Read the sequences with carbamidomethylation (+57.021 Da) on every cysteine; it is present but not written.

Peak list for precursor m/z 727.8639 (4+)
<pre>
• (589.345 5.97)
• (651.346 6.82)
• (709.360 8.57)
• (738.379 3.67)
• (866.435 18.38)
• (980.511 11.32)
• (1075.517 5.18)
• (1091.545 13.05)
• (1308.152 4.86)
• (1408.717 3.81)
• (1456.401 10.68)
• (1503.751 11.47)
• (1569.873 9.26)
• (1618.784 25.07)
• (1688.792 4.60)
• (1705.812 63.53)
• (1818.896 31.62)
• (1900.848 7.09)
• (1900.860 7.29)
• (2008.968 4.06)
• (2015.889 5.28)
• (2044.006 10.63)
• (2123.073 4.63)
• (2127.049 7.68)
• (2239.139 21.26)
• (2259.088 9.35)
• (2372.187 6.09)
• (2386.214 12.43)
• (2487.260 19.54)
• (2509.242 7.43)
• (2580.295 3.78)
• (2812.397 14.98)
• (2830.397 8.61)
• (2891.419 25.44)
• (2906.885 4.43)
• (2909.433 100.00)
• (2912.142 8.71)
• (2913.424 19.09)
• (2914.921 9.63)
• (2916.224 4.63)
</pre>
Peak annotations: 589.345: y_5+; 1503.751: y_13+; 651.346: b_6+; 738.379: b_7+ +S; 866.435: b_9+ +AG; 1091.545: b_11+ +PQ
Possible peptides:
1. SLEAHLSAGPQLSNGHRPNTHDFPLGR [60%]
2. something unlisted [40%]
Neutral mass: 2907.426 Da

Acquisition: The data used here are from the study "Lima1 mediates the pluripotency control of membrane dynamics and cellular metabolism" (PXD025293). Sample organism: Mus musculus. Experimental condition: treatment: proximity-dependent biotinylation of Lima1 interactors; extract: anti-biotin antibody enrichment of biotinylated peptides. Digestion of the proteins employed trypsin. The instrument in this experiment was timsTOF Pro. Fragment m/z values are singly charged equivalents where a charge could be assigned, and as recorded otherwise.